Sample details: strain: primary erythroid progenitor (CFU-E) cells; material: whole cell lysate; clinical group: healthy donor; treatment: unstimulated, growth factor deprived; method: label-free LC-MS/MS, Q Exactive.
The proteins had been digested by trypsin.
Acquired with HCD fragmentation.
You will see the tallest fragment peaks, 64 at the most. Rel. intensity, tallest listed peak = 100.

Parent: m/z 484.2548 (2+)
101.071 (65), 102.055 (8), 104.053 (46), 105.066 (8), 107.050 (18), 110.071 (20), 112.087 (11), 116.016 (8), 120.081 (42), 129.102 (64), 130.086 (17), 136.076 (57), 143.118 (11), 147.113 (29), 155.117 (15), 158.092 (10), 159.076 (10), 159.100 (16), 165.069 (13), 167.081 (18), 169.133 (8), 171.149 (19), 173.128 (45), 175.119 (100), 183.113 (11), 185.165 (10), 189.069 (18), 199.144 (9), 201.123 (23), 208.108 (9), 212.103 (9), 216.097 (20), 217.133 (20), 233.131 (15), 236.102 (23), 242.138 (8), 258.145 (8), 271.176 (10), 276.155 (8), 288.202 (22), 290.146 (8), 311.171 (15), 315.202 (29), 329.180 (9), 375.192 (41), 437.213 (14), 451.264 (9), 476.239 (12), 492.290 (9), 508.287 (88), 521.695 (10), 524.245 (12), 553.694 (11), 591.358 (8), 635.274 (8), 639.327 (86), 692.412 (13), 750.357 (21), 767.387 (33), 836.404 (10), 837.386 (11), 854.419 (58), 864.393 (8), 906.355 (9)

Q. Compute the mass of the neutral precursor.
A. Subtract 1.00728 from the m/z and multiply the result by 2: 966.495 Da.

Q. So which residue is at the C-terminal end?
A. Arginine, R.

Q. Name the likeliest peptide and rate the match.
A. {"LSQMGYLR": "99%"}

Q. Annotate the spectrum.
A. imm(Q) (101.071), imm(M) (104.053), imm(R-NH3) (112.087), imm(Y) (136.076), y1-NH3 (158.092), a2 (173.128), y1 (175.119), b2-H2O (183.113), int(MG) (189.069), b2 (201.123), int(SQ) (216.097), y2-NH3 (271.176), y2 (288.202), b3-H2O (311.171), b3 (329.180), y3 (451.264), y4 (508.287), y5 (639.327), y6-NH3 (750.357), y6 (767.387), y7-H2O (836.404), y7-NH3 (837.386), y7 (854.419)

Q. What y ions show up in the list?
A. y1, y2, y3, y4, y5, y6 and y7.

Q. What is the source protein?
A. Lysosomal-associated transmembrane protein 5 (LAPTM5, Q13571), residues 52 to 59.

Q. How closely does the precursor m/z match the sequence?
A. The calculated value is m/z 484.2551, and the resulting error is -0.7 ppm.

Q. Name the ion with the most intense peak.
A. What appears at m/z 175.119 is y1, namely the last residue (R), charge 1+.